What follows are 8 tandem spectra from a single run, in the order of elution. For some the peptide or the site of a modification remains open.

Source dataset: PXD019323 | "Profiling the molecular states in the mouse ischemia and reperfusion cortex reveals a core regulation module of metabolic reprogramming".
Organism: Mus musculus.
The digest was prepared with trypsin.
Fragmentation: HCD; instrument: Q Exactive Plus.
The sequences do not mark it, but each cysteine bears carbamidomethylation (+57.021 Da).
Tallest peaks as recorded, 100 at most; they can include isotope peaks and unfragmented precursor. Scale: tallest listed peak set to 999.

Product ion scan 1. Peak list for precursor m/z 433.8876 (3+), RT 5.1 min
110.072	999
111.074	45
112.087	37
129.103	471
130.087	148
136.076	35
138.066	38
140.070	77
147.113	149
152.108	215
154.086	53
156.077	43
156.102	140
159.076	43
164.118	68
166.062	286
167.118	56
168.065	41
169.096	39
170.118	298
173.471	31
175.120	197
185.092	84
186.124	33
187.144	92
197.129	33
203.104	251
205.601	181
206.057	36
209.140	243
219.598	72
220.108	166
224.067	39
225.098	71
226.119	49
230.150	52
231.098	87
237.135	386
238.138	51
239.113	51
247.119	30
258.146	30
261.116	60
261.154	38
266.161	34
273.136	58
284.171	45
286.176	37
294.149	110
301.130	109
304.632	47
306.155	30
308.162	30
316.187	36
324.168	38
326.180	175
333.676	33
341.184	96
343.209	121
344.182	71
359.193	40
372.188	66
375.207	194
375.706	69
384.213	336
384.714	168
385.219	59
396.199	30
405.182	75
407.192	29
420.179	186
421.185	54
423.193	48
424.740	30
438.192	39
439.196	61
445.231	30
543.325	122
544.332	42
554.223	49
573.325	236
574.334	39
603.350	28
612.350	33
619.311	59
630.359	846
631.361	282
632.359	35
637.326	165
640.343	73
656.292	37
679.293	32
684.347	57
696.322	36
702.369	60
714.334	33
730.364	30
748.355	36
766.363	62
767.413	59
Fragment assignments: {"147.113": "y1", "261.154": "y2", "603.350": "y4", "301.130": "b2", "438.192": "b3", "219.598": "b3 2+", "129.103": "y1-H2O", "130.087": "y1-NH3", "372.188": "y3-NH3", "420.179": "b3-H2O", "261.116": "b4-H2O 2+", "304.632": "b5-H2O 2+", "679.293": "b6-H2O", "273.136": "a2", "110.072": "imm. H", "136.076": "imm. Y", "111.074": "imm. H iso1", "421.185": "b3-H2O iso1"}
Best hit: HYHTSAK[hydroxyisobutyryl]QNK, probability 0.50 / something else, probability 0.50

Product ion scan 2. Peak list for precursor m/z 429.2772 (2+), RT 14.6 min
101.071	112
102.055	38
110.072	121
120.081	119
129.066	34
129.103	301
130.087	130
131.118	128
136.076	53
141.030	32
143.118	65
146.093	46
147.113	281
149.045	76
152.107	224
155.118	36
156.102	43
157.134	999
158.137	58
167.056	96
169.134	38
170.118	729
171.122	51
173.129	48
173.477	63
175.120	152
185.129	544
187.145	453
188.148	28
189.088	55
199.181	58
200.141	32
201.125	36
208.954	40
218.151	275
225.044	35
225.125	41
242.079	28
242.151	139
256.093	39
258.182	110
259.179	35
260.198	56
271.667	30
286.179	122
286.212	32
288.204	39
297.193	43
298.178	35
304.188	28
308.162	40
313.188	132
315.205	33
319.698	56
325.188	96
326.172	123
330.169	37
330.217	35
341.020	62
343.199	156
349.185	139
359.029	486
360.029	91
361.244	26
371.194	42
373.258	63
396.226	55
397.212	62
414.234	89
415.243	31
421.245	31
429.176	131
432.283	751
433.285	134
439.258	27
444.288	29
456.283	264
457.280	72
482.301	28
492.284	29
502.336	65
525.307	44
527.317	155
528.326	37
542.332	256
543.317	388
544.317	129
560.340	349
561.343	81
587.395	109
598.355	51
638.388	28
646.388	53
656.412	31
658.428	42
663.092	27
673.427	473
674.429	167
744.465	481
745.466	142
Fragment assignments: {"147.113": "y1", "218.151": "y2", "432.283": "y3", "560.340": "y4", "673.427": "y5", "744.465": "y6", "185.129": "b2", "129.103": "y1-H2O", "130.087": "y1-NH3", "200.141": "y2-H2O", "201.125": "y2-NH3", "542.332": "y4-H2O", "543.317": "y4-NH3", "157.134": "a2", "313.188": "internal-ALQ", "414.234": "internal-QK[hydroxyisobutyryl]A", "456.283": "internal-LQK[hydroxyisobutyryl]", "527.317": "internal-ALQK[hydroxyisobutyryl]", "101.071": "imm. Q", "158.137": "a2 iso1", "433.285": "y3 iso1", "544.317": "y4-NH3 iso1", "561.343": "y4 iso1", "674.429": "y5 iso1", "745.466": "y6 iso1"}
Best hit: LALQK[hydroxyisobutyryl]AK, probability 0.90
Mods: hydroxyisobutyrylation on K5; Share of listed intensity explained: 53%; Bond coverage: 6 of 6; Residues whose order the peaks leave open: none

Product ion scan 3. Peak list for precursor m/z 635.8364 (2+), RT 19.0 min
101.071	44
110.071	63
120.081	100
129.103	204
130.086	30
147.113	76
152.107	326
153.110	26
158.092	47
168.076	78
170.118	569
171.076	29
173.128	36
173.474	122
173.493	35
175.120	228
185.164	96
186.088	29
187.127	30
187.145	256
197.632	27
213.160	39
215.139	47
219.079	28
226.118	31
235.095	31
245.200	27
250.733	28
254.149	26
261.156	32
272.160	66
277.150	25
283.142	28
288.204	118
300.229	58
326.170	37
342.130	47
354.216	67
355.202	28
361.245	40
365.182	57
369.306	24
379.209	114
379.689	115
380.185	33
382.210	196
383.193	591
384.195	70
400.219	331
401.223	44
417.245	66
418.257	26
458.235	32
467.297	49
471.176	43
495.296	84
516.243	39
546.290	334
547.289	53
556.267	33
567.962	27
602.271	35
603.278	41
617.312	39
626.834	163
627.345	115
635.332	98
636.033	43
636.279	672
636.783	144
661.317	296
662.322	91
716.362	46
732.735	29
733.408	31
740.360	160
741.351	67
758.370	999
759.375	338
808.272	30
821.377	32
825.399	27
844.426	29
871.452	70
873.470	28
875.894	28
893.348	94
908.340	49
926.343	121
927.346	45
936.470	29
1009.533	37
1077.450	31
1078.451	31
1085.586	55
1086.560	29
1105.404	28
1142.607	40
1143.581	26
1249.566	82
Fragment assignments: {"175.120": "y1", "288.204": "y2", "417.245": "y3", "546.290": "y4", "661.317": "y5", "758.370": "y6", "379.689": "y6 2+", "871.452": "y7", "1085.586": "y8", "1142.607": "y9", "186.088": "b2", "400.219": "b3", "740.360": "y6-H2O", "168.076": "b2-H2O", "382.210": "b3-H2O", "383.193": "b3-NH3", "495.296": "b4-H2O", "101.071": "a1", "158.092": "a2", "626.834": "prec-H2O 2+", "272.160": "internal-GK[hydroxyisobutyryl]", "326.170": "internal-IPD", "342.130": "internal-PDE", "471.176": "internal-PDEE", "384.195": "b3-NH3 iso1", "401.223": "b3 iso1", "547.289": "y4 iso1", "662.322": "y5 iso1", "759.375": "y6 iso1"}
Best hit: QGK[hydroxyisobutyryl]IPDEELR, probability 0.90
Mods: hydroxyisobutyrylation on K3; Share of listed intensity explained: 48%; Bond coverage: 9 of 9; Residues whose order the peaks leave open: none

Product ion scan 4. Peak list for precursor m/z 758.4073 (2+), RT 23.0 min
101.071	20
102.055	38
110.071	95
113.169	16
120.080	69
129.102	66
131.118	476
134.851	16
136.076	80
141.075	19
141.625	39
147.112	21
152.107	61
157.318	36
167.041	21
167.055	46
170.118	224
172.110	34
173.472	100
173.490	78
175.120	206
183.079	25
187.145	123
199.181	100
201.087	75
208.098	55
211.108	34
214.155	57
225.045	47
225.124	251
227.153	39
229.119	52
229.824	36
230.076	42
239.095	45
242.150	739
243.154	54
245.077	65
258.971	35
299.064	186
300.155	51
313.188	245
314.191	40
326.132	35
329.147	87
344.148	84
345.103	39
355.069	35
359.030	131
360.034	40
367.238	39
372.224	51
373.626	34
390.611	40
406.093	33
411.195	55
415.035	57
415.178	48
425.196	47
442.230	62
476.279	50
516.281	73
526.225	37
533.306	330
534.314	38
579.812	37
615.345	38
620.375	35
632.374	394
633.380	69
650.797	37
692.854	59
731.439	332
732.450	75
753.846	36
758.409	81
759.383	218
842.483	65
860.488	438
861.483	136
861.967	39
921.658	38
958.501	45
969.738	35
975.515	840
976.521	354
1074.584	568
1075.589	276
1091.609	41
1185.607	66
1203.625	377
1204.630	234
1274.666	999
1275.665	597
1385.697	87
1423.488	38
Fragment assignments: {"175.120": "y1", "476.279": "y3", "533.306": "y4", "632.374": "y5", "731.439": "y6", "860.488": "y7", "975.515": "y8", "1074.584": "y9", "1203.625": "y10", "1274.666": "y11", "242.150": "b2", "313.188": "b3", "442.230": "b4", "372.224": "y2-NH3", "516.281": "y4-NH3", "615.345": "y5-NH3", "842.483": "y7-H2O", "1185.607": "y10-H2O", "1385.697": "y12-NH3", "692.854": "y12-H2O 2+", "225.124": "b2-NH3", "214.155": "a2", "758.409": "prec 2+", "201.087": "internal-AE", "211.108": "internal-EV-H2O", "229.119": "internal-EV", "245.077": "internal-DE", "300.155": "internal-AEV", "329.147": "internal-QAE", "344.148": "internal-EVD", "101.071": "imm. Q", "102.055": "imm. E", "243.154": "b2 iso1", "314.191": "b3 iso1", "534.314": "y4 iso1", "633.380": "y5 iso1", "976.521": "y8 iso1", "1075.589": "y9 iso1", "1204.630": "y10 iso1", "1275.665": "y11 iso1"}
Best hit: LQAEVDEVVGSK[hydroxyisobutyryl]R, probability 0.90
Mods: hydroxyisobutyrylation on K12; Share of listed intensity explained: 70%; Bond coverage: 10 of 12; Residues whose order the peaks leave open: L1-Q2, S11-K12

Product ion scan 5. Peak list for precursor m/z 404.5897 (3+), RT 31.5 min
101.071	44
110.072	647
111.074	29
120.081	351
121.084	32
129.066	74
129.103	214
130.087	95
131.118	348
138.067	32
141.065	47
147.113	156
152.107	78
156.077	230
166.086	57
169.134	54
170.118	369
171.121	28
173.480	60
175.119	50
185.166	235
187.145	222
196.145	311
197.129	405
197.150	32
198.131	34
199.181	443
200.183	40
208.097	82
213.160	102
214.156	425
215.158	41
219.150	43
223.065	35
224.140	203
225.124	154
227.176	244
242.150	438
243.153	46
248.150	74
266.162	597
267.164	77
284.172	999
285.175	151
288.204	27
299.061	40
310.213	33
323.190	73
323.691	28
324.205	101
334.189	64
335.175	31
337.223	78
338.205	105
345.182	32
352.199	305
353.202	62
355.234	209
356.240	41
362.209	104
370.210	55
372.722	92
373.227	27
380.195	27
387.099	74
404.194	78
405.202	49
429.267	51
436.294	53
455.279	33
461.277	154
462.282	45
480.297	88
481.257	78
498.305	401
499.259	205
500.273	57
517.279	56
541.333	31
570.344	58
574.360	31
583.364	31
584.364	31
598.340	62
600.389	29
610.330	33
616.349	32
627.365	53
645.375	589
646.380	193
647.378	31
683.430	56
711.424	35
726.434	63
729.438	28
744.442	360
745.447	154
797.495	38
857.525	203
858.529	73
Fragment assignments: {"147.113": "y1", "284.172": "y2", "498.305": "y3", "645.375": "y4", "323.190": "y4 2+", "744.442": "y5", "372.722": "y5 2+", "857.525": "y6", "429.267": "y6 2+", "242.150": "b2", "355.234": "b3", "129.103": "y1-H2O", "130.087": "y1-NH3", "266.162": "y2-H2O", "480.297": "y3-H2O", "627.365": "y4-H2O", "224.140": "b2-H2O", "225.124": "b2-NH3", "337.223": "b3-H2O", "338.205": "b3-NH3", "214.156": "a2", "185.166": "internal-LV-CO", "199.181": "internal-LL-CO", "213.160": "internal-LV", "227.176": "internal-LL", "324.205": "internal-K[hydroxyisobutyryl]H-CO", "352.199": "internal-K[hydroxyisobutyryl]H", "362.209": "internal-FK[hydroxyisobutyryl]", "461.277": "internal-VFK[hydroxyisobutyryl]", "574.360": "internal-LVFK[hydroxyisobutyryl]", "598.340": "internal-VFK[hydroxyisobutyryl]H", "101.071": "imm. Q", "110.072": "imm. H", "120.081": "imm. F", "111.074": "imm. H iso1", "121.084": "imm. F iso1", "200.183": "internal-LL-CO iso1", "215.158": "a2 iso1", "243.153": "b2 iso1", "267.164": "y2-H2O iso1", "285.175": "y2 iso1", "323.691": "y4 2+ iso1", "353.202": "internal-K[hydroxyisobutyryl]H iso1", "356.240": "b3 iso1", "373.227": "y5 2+ iso1", "462.282": "internal-VFK[hydroxyisobutyryl] iso1", "646.380": "y4 iso1", "647.378": "y4 iso2", "745.447": "y5 iso1", "858.529": "y6 iso1"}
Best hit: IQLLVFK[hydroxyisobutyryl]HK, probability 0.90
Mods: hydroxyisobutyrylation on K7; Share of listed intensity explained: 70%; Bond coverage: 7 of 8; Residues whose order the peaks leave open: I1-Q2

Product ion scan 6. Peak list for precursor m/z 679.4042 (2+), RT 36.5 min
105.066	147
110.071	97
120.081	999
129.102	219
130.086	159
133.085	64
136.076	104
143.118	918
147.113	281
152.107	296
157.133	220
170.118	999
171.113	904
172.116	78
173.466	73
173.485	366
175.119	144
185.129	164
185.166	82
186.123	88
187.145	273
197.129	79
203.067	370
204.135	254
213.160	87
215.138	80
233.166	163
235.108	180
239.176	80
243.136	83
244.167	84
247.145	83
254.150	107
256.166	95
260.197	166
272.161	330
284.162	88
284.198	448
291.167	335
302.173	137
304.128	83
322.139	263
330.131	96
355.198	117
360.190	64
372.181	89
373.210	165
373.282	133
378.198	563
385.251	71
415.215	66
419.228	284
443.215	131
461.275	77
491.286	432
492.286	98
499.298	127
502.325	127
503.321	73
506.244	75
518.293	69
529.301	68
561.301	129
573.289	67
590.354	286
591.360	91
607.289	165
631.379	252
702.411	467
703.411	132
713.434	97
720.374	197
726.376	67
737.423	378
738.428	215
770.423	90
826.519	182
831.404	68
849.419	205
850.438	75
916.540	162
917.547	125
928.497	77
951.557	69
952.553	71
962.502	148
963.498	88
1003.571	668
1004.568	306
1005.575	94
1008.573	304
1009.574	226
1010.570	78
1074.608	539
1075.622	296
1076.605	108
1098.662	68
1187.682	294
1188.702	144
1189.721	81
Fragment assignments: {"147.113": "y1", "260.197": "y2", "373.282": "y3", "502.325": "y4", "702.411": "y6", "916.540": "y7", "1003.571": "y8", "1074.608": "y9", "1187.682": "y10", "171.113": "b2", "284.198": "b3", "129.102": "y1-H2O", "130.086": "y1-NH3", "143.118": "a2", "254.150": "internal-LAS-H2O", "272.161": "internal-LAS", "330.131": "internal-AEE", "355.198": "internal-ASK[hydroxyisobutyryl]-H2O", "373.210": "internal-ASK[hydroxyisobutyryl]", "443.215": "internal-AEEL", "172.116": "b2 iso1", "703.411": "y6 iso1", "917.547": "y7 iso1", "1004.568": "y8 iso1", "1005.575": "y8 iso2"}
Best hit: AVLASK[hydroxyisobutyryl]AEELLK, probability 0.90
Mods: hydroxyisobutyrylation on K6; Share of listed intensity explained: 35%; Bond coverage: 9 of 11; Residues whose order the peaks leave open: A1-V2, A7-E8

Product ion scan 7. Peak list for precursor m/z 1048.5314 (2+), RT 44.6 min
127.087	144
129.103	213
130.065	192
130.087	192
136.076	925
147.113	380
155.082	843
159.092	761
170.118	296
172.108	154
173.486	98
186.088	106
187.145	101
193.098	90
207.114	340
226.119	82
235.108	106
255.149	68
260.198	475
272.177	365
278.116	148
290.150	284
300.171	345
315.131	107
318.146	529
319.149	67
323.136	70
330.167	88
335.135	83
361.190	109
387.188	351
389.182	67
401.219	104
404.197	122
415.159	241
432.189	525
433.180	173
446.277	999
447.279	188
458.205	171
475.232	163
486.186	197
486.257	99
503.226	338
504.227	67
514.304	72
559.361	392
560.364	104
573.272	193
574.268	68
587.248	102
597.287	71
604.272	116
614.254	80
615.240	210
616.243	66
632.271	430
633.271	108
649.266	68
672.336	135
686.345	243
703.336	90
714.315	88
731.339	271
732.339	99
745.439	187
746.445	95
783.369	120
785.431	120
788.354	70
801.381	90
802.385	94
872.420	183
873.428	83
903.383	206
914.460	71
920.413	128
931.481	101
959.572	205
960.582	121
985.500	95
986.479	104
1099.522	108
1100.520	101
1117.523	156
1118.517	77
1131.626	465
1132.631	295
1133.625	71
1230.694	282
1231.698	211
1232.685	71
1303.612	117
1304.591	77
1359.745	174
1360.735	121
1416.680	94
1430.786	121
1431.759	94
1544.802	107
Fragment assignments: {"147.113": "y1", "260.198": "y2", "446.277": "y3", "559.361": "y4", "745.439": "y5", "959.572": "y6", "1131.626": "y8", "1230.694": "y9", "1359.745": "y10", "1430.786": "y11", "1544.802": "y12", "931.481": "y15 2+", "235.108": "b2", "389.182": "b4", "129.103": "y1-H2O", "130.087": "y1-NH3", "649.266": "b6-NH3", "207.114": "a2", "361.190": "a4", "226.119": "internal-APG", "315.131": "internal-NAE", "318.146": "internal-PGY", "335.135": "internal-GYN", "387.188": "internal-GDK[hydroxyisobutyryl]", "432.189": "internal-PGYN", "486.257": "internal-VGDK[hydroxyisobutyryl]", "503.226": "internal-PGYNA", "514.304": "internal-K[hydroxyisobutyryl]WI", "573.272": "internal-GDK[hydroxyisobutyryl]W", "632.271": "internal-PGYNAE", "136.076": "imm. Y", "159.092": "imm. W", "319.149": "internal-PGY iso1", "447.279": "y3 iso1", "504.227": "internal-PGYNA iso1", "560.364": "y4 iso1", "633.271": "internal-PGYNAE iso1", "746.445": "y5 iso1", "960.582": "y6 iso1", "1132.631": "y8 iso1", "1133.625": "y8 iso2", "1231.698": "y9 iso1"}
Best hit: YAPGYNAEVGDK[hydroxyisobutyryl]WIWLK, probability 0.90
Mods: hydroxyisobutyrylation on K12; Share of listed intensity explained: 56%; Bond coverage: 13 of 16; Residues whose order the peaks leave open: Y1-A2, P3-G4, G10-D11

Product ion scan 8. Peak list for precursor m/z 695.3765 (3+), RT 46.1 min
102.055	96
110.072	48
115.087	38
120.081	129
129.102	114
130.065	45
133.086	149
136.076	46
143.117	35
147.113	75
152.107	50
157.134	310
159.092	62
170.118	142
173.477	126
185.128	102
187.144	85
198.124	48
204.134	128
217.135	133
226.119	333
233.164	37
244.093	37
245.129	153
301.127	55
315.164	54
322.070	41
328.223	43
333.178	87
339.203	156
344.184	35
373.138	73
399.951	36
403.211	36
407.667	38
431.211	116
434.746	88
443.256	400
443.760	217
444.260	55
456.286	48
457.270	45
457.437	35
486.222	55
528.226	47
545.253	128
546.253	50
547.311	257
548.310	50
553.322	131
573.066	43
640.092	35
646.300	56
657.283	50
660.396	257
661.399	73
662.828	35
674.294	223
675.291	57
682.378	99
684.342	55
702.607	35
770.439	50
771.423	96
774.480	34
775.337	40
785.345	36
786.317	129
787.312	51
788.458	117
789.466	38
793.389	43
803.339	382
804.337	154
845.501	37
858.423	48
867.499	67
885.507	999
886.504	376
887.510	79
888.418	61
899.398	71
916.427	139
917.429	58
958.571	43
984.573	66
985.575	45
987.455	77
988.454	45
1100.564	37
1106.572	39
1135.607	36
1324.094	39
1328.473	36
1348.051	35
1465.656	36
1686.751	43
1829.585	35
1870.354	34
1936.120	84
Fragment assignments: {"147.113": "y1", "204.134": "y2", "333.178": "y3", "547.311": "y4", "660.396": "y5", "788.458": "y6", "885.507": "y7", "443.256": "y7 2+", "984.573": "y8", "185.128": "b2", "858.423": "b7", "987.455": "b8", "129.102": "y1-H2O", "315.164": "y3-H2O", "770.439": "y6-H2O", "771.423": "y6-NH3", "867.499": "y7-H2O", "434.746": "y7-NH3 2+", "157.134": "a2", "339.203": "internal-PQI", "373.138": "internal-NEE", "431.211": "internal-PFW", "486.222": "internal-NEEI", "545.253": "internal-PFWN", "674.294": "internal-PFWNE", "682.378": "internal-PQIK[hydroxyisobutyryl]E", "803.339": "internal-PFWNEE", "102.055": "imm. E", "120.081": "imm. F", "159.092": "imm. W", "443.760": "y7 2+ iso1", "444.260": "y7 2+ iso2", "546.253": "internal-PFWN iso1", "548.310": "y4 iso1", "661.399": "y5 iso1", "789.466": "y6 iso1", "804.337": "internal-PFWNEE iso1", "886.504": "y7 iso1", "887.510": "y7 iso2", "985.575": "y8 iso1", "988.454": "b8 iso1"}
Best hit: ALPFWNEEIVPQIK[hydroxyisobutyryl]EGK, probability 0.90
Mods: hydroxyisobutyrylation on K14; Share of listed intensity explained: 62%; Bond coverage: 11 of 16; Residues whose order the peaks leave open: A1-L2, P3-E7